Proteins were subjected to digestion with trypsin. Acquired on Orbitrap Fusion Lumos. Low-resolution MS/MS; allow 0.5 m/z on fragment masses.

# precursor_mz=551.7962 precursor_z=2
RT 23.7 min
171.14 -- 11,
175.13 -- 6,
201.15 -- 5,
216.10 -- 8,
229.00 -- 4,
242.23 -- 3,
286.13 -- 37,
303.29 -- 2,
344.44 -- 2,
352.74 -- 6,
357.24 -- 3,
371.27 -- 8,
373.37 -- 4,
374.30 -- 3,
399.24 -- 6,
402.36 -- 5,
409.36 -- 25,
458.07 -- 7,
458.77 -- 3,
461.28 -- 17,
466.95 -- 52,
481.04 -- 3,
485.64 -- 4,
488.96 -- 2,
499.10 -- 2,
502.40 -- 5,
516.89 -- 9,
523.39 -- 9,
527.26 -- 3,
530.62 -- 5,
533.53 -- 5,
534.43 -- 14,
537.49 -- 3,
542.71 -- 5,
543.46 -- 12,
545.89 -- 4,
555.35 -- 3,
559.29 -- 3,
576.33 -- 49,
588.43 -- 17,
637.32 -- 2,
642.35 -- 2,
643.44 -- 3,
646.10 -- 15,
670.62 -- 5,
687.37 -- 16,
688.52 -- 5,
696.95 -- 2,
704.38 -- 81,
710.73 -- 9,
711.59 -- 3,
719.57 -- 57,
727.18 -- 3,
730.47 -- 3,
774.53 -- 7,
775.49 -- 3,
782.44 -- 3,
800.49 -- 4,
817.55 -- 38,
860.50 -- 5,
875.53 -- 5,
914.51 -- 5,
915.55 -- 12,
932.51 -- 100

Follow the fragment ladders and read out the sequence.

From precursor m/z 551.7962 and charge 2+, the neutral mass comes to 1101.578 Da.

Stepping through the y ions from the C-terminus, beginning from water plus a proton (19.018):
y1 175.13: +156.11 = R
y2 303.29: +128.16 = K/Q
y3 374.30: +71.01 = A
y4 461.28: +86.98 = S
y5 576.33: +115.05 = D
y6 704.38: +128.05 = K/Q
y7 817.55: +113.17 = L/I
y8 932.51: +114.96 = D
From the end of the y ladder to the whole peptide (MH+): 170.08 = tentatively A + V, or G + L/I, order unknown

Start at 1.007 (a proton) and follow the b series from the N-terminus:
b2 171.14: +170.13 = tentatively A + V, or G + L/I, order unknown
b3 286.13: +114.99 = D
b4 399.24: +113.11 = L/I
b5 527.26: +128.02 = K/Q
b6 642.35: +115.09 = D

So far the sequence reads (170.13 Da)DL(K/Q)DSA(K/Q)R, with masses in place of the unread parts. L = Leu or Ile.

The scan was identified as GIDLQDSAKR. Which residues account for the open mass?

170.13 = GI (calculated 170.106)
The whole peptide comes to 1101.578 Da, against 1101.578 measured.

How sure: 99%
Assignments:
ion	m/z
b2	171.14
y1	175.13
b3	286.13
y2	303.29
y6 2+	352.74
y3-NH3	357.24
a4	371.27
y3	374.30
b4	399.24
y7 2+	409.36
y4	461.28
y8 2+	466.95
y9 2+	523.39
b5	527.26
y5-NH3	559.29
y5	576.33
b6	642.35
y6-NH3	687.37
y6-NH3 13C	688.52
y6	704.38
b8-H2O	782.44
y7	817.55
y8-H2O	914.51
y8-NH3	915.55
y8	932.51